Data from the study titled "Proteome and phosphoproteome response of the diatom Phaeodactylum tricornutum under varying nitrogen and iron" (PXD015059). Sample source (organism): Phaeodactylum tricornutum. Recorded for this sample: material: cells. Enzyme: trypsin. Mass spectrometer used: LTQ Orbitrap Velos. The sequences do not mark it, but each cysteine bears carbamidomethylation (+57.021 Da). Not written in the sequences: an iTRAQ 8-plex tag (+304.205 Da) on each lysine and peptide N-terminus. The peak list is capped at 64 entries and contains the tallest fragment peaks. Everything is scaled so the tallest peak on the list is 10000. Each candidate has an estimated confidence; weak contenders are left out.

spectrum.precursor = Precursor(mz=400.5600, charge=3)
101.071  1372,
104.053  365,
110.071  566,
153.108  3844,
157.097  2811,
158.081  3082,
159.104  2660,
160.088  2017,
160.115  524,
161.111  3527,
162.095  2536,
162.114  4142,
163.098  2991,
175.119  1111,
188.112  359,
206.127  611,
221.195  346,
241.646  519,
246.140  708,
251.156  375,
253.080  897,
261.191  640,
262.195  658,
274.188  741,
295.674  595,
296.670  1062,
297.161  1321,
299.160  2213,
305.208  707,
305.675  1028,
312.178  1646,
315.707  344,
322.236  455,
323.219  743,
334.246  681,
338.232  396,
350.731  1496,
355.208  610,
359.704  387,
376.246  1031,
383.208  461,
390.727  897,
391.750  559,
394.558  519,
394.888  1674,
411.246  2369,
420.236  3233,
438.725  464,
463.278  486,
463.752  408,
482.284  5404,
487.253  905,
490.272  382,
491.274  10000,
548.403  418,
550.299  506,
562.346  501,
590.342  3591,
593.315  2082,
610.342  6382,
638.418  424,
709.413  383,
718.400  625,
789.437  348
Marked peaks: [(175.119, "y(1) +R"), (274.188, "y(2) +V"), (411.246, "y(3) +H"), (206.127, "y(3)++"), (482.284, "y(4) +A"), (241.646, "y(4)++"), (610.342, "y(5) +Q"), (305.675, "y(5)++"), (709.413, "y(6) +V"), (355.208, "y(6)++"), (390.727, "y(7)++ +A"), (420.236, "b(1) +D"), (491.274, "b(2) +A"), (590.342, "b(3) +V"), (718.400, "b(4) +Q"), (789.437, "b(5) +A"), (463.752, "b(6)++ +H"), (593.315, "y(5)-NH3"), (297.161, "y(5)-NH3++"), (463.278, "a(2)"), (562.346, "a(3)"), (394.558, "p-H2O+++"), (394.888, "p-NH3+++"), (101.071, "Imm-Q"), (110.071, "Imm-H")]
Sequence: DAVQAHVR
Match probability: 0.90
Formula: C44[13C]7H86N17[15N]O15; Monoisotopic mass: 1198.6725 Da; Explained intensity: 49%; Cleavages seen: 7 of 7; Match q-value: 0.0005; Protein match: Carnitine o-acetyltransferase (CAT2, B7G5X2); Organism: Phaeodactylum tricornutum; Measured neutral mass: 1198.658 Da; Order taken from the database: none